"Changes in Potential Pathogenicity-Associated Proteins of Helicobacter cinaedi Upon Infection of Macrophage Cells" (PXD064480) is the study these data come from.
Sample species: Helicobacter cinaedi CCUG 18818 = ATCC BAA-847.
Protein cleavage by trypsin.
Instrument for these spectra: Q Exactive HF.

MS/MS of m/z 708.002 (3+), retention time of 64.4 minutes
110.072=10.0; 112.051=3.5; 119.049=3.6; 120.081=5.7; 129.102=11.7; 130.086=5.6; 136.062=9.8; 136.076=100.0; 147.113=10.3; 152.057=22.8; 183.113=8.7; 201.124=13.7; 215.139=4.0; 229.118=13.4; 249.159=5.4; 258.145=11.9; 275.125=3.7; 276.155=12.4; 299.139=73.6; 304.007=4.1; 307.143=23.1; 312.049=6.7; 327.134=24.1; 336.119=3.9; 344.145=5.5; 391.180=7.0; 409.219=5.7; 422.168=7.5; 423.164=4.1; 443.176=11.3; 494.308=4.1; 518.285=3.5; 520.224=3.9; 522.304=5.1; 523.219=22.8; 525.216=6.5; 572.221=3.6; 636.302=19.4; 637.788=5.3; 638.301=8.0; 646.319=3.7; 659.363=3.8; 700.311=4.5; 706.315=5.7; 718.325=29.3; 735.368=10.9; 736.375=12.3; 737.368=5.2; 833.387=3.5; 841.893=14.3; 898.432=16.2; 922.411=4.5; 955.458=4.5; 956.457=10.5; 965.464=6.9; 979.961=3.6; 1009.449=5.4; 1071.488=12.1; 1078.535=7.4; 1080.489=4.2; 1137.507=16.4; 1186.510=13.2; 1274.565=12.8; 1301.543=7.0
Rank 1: YYITGLHHGASGFPTEDEK
Confidence: secure, 99%
Alternative assignments: none close
Backbone bonds with an ion: 14 of 18
Source protein: 2-oxoglutarate-acceptor oxidoreductase subunit (oorA, A0AAI8MNW6)
Location: 226-244
Residues whose order the peaks leave open: T4-L6, G12-F13, P14-T15
Identified fragments: y1 +K = 147.113, y2 +E = 276.155, y3 +D = 391.180, y4 +E = 520.224, y6 +PT = 718.325, y8 +GF = 922.411, y9 +S = 1009.449, y10 +A = 1080.489, y11 +G = 1137.507, y12 +H = 1274.565, y12++ = 637.788, y13++ +H = 706.315, y16++ +TGL = 841.893, y17++ +I = 898.432, y18++ +Y = 979.961, b2 +YY = 327.134, y1-H2O = 129.102, y1-NH3 = 130.086, y2-H2O = 258.145, y6-H2O = 700.311, y16-NH3++ = 833.387, a2 = 299.139, int. IT = 215.139, int. HH = 275.125, int. TGLH = 409.219, int. PTED = 443.176, int. PTEDE = 572.221, imm. H = 110.072, imm. F = 120.081, imm. Y = 136.076